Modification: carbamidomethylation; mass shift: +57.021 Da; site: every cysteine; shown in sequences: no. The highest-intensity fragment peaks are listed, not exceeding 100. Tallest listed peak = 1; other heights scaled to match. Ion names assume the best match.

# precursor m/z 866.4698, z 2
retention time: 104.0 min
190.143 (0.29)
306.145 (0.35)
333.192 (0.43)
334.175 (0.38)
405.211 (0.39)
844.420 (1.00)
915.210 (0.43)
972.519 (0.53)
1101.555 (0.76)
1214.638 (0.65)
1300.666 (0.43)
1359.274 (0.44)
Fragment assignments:
844.420,y7
1101.555,y9
1214.638,y10
972.519,y8
1300.666,b12
333.192,y2
405.211,b4
334.175,b3
306.145,AYA internal
Candidate: VAYALIEKPEEGVWK
Match probability: 0.99
Calculated mass: 1730.9243 Da
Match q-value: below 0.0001
From protein: Uncharacterized protein (aq_1630, O67552)
Location: 253-267
Measured neutral mass: 1730.925 Da
Order taken from the database: V1-Y3, P9-G12, W14-K15

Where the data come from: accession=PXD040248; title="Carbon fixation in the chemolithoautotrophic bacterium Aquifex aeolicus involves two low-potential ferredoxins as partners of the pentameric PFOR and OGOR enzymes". Sample organism: Aquifex aeolicus. Sample details: strain: VF5; material: cells; medium: SME mineral medium with H2/CO2 and thiosulfate; time: late exponential phase; extract: soluble fraction. enzyme=trypsin. Spectra from Q Exactive, fragmentation method HCD.